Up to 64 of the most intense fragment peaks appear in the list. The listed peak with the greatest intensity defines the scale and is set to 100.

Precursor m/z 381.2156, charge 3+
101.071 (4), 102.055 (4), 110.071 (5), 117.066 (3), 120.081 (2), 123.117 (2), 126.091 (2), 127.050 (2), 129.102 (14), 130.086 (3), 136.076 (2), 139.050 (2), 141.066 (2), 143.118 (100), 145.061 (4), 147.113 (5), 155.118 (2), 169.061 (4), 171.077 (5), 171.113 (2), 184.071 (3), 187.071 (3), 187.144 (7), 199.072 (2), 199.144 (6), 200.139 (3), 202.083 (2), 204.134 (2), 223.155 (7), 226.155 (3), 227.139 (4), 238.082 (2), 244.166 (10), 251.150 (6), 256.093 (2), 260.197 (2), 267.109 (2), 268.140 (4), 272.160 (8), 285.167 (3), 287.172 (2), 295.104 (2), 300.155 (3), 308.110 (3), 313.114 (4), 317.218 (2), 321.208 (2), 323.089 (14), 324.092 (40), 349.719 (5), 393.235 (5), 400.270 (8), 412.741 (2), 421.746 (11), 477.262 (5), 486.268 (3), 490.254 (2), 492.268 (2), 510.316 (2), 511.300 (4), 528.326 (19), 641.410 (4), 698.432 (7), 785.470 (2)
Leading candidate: (cam)-LEGSGLQRPK
Match confidence: fairly high, 90%
Lower-ranked matches: nothing close
Modified residues: carbamidomethylation on the N-terminus; Elemental formula: C48H84N16O16; Monoisotopic mass: 1140.6251 Da; Error: -0.1 ppm; Intensity explained: 65%; Bonds covered: 9 of 9; Protein match: Protein-glutamine gamma-glutamyltransferase K (TGM1, P22735); Residues: 728-737; Protein's organism: Homo sapiens; Neutral mass: 1140.625 Da; Order not fixed by the main ion series: none
Peak identities:
143.118 a1
528.326 y4
129.102 y1-H2O
421.746 y8(2+)
244.166 y2
272.160 a2
400.270 y3
698.432 y6
393.235 y7(2+)
349.719 y6(2+)
477.262 y9-H2O(2+)
147.113 y1
102.055 Imm-E
511.300 y4-NH3
227.139 y2-NH3
145.061 int(GS)
101.071 Imm-Q
641.410 y5
169.061 int(EG-H2O)
184.071 int(GSG-H2O)
300.155 b2
117.066 int(GS-CO)
226.155 y2-H2O
285.167 int(QR)
486.268 y9(2+)
130.086 y1-NH3
187.071 int(EG)
321.208 y5(2+)
510.316 y4-H2O
202.083 int(GSG)
785.470 y7
412.741 y8-H2O(2+)
127.050 int(GS-H2O)
171.113 b1

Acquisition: The sample material stems from Homo sapiens. Conditions of this sample: material: skin stratum corneum (tape strip); clinical group: normal skin. Protein cleavage by trypsin. The mass spectrometer used was Q Exactive, with HCD as the fragmentation method.